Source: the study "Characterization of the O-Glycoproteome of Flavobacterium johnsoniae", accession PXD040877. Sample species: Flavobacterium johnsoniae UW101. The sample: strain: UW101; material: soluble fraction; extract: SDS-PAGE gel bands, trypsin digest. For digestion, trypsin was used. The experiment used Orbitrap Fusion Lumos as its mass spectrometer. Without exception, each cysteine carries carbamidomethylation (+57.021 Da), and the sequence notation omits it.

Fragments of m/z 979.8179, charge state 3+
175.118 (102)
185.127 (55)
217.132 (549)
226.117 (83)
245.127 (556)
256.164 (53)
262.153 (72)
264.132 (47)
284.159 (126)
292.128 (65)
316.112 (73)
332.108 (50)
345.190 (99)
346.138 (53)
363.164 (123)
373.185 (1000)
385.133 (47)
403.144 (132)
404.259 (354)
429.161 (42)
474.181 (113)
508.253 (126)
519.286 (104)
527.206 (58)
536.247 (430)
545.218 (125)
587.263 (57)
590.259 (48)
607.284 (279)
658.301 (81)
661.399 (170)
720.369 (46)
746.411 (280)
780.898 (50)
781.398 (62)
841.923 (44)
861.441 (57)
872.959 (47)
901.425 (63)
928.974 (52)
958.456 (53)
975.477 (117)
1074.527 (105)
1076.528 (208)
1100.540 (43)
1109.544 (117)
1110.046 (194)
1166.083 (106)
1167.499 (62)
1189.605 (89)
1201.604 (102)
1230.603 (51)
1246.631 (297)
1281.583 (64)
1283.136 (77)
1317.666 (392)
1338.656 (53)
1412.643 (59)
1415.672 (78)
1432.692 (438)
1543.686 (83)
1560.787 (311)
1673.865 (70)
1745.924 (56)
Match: (+26.02)-FAQYAIAASDEAIKDAGLTNDNIDKTR - strong, 90%
Modified residues: an acetaldehyde adduct on the N-terminus; Theoretical neutral mass: 2936.4516 Da; Matched intensity: 82%; Bonds covered: 19 of 26; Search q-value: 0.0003; Measured neutral mass: 2936.432 Da; Stretches of unproven order: F1-A2, A7-E11, N22-I23, K25-T26
Annotation: 175.118 is y1 | 185.127 is internal AI | 217.132 is a2 | 245.127 is b2 | 256.164 is internal AIA | 264.132 is internal QY-CO | 292.128 is internal QY | 316.112 is internal DEA | 332.108 is internal SDE | 345.190 is a3 | 363.164 is internal AQY | 373.185 is b3 | 403.144 is internal ASDE | 404.259 is y3 | 508.253 is a4 | 519.286 is y4 | 536.247 is b4 | 590.259 is b5-NH3 | 607.284 is b5 | 720.369 is b6 | 746.411 is y6 | 780.898 is y14^2 | 781.398 is y14^2+i | 861.441 is y7 | 872.959 is y16^2 | 928.974 is y17-NH3^2 | 958.456 is y8-NH3 | 975.477 is y8 | 1076.528 is y9 | 1100.540 is y21-H2O^2 | 1109.544 is y21^2 | 1110.046 is y21^2+i | 1166.083 is y22^2 | 1189.605 is y10 | 1201.604 is y23^2 | 1246.631 is y11 | 1283.136 is y24^2 | 1317.666 is y12 | 1338.656 is y25-NH3^2 | 1415.672 is y13-NH3 | 1432.692 is y13 | 1560.787 is y14 | 1673.865 is y15